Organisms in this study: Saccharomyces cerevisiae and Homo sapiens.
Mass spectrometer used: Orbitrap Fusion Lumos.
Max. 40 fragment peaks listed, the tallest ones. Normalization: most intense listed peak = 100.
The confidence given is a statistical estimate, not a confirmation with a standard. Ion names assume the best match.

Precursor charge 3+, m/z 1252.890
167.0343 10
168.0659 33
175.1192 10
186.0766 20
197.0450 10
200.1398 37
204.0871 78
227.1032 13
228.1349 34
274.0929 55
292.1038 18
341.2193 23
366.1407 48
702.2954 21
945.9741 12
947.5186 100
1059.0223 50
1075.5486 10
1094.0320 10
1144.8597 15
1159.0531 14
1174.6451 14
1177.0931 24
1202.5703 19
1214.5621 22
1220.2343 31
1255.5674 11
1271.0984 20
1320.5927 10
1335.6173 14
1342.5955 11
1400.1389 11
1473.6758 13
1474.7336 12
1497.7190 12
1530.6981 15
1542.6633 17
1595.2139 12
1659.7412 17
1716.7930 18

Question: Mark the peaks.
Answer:
mz,ion
175.1192,y1 +R
947.5186,y9
1174.6451,y11 +NI
945.9741,y17^2
1059.0223,y19^2 +PE
228.1349,b2 +NL
341.2193,b3 +L
1255.5674,b10
1342.5955,b11 +S
1159.0531,y21-98^2
1202.5703,y22-98^2
1271.0984,y23-98^2
1335.6173,y24-98^2
1400.1389,y25-98^2
1530.6981,y27-98^2
1595.2139,y28-98^2
1659.7412,y29-98^2
1542.6633,b13-98
200.1398,a2
1220.2343,precursor-98^3
227.1032,int. PE

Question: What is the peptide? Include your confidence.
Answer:
1. NLLEENFEEHSMS(ph)PEREMGNENIPSTVSTISR | good
2. NLLEENFEEHS(ph)MSPEREMGNENIPSTVSTISR | speculative
The fragments leave the site open.